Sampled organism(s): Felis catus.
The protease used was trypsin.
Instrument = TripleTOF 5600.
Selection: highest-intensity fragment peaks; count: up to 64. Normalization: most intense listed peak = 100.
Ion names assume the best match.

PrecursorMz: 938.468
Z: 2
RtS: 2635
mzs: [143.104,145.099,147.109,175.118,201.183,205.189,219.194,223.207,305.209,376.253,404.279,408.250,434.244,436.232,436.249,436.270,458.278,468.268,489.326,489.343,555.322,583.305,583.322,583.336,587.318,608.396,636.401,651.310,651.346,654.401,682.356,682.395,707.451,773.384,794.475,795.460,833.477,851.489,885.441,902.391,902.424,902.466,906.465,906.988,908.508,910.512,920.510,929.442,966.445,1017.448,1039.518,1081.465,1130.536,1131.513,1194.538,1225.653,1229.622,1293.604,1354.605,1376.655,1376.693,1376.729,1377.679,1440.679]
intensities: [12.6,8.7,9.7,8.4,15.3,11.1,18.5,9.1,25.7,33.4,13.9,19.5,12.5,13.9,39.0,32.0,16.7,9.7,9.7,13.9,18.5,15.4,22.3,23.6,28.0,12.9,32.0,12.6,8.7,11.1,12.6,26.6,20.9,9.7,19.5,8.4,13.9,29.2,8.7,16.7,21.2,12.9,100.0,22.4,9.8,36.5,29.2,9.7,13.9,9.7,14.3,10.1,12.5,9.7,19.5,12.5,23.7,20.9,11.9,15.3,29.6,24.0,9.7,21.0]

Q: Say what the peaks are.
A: y(1) (175.118) | y(5) (651.310) | y(9) (1081.465) | y(10) (1194.538) | y(11) (1293.604) | y(12) (1440.679) | b(1) (436.249) | b(2) (583.322) | b(3) (682.395) | b(4) (795.460) | b(5) (910.512) | y(4)-CH4SO (458.278) | y(5)-CH4SO (587.318) | y(7)-CH4SO (773.384) | y(8)-CH4SO (902.424) | y(9)-CH4SO (1017.448) | y(10)-CH4SO (1130.536) | a(1) (408.250) | a(2) (555.322) | a(3) (654.401) | parent-CH4SO^2 (906.465) | parent-H2O^2 (929.442)

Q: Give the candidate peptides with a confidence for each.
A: [iTRAQ8plex]-MFVLDEADEM[Oxidation]LSR
Certainty: 0.99

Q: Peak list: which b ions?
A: b1, b2, b3, b4 and b5.

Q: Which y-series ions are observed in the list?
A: y1, y5, y9, y10, y11 and y12.

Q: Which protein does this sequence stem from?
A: RNA helicase (EIF4A2, A0ABI7ZCN2), residues 206 to 218; the same sequence is also encoded elsewhere (other genes: 1).